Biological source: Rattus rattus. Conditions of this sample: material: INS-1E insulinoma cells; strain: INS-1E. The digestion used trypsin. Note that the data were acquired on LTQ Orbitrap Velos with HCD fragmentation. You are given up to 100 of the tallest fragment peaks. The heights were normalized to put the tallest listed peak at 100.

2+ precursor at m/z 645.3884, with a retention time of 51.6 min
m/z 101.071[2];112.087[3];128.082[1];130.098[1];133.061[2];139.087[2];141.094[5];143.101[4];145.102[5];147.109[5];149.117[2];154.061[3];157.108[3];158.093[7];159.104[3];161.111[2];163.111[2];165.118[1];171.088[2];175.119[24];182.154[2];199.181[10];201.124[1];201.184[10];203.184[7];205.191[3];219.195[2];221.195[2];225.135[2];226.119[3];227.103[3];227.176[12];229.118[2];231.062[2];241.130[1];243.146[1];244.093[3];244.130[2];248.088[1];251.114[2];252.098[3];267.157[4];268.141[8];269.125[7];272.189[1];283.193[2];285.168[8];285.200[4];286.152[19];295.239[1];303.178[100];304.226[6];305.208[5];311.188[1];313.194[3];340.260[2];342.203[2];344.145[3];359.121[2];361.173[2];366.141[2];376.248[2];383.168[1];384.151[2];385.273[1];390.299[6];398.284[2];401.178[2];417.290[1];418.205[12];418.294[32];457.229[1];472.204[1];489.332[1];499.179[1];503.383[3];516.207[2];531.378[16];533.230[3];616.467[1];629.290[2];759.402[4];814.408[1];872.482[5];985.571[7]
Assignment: (itraq8)-LLILDDQR (confident, 99%)
PTMs: an iTRAQ 8-plex tag on the N-terminus | Molecular formula: C50[13C]7H100N15[15N]O17 | Calculated mass: 1288.7658 Da | Precursor error: -2.7 ppm | Backbone bonds with an ion: 6 of 7 | Observed mass: 1288.762 Da | Residues the ladder does not order: none
Matched peaks: 303.178 -> y2; 418.294 -> b1; 175.119 -> y1; 286.152 -> y2-17; 531.378 -> b2; 227.176 -> internal LI; 418.205 -> y3; 199.181 -> internal LI-28; 285.168 -> y2-18; 158.093 -> y1-17; 390.299 -> a1; 872.482 -> y7; 305.208 -> intact tag; 759.402 -> y6; 503.383 -> a2; 157.108 -> y1-18; 244.093 -> internal DQ; 112.087 -> R-17 immonium; 344.145 -> internal LDD; 533.230 -> y4; 340.260 -> internal LIL; 401.178 -> y3-17; 229.118 -> internal LD; 629.290 -> y5-17; 516.207 -> y4-17; 342.203 -> internal ILD; 101.071 -> Q immonium; 359.121 -> internal DDQ; 231.062 -> internal DD; 616.467 -> a3; 472.204 -> internal LDDQ; 457.229 -> internal ILDD; 201.124 -> internal LD-28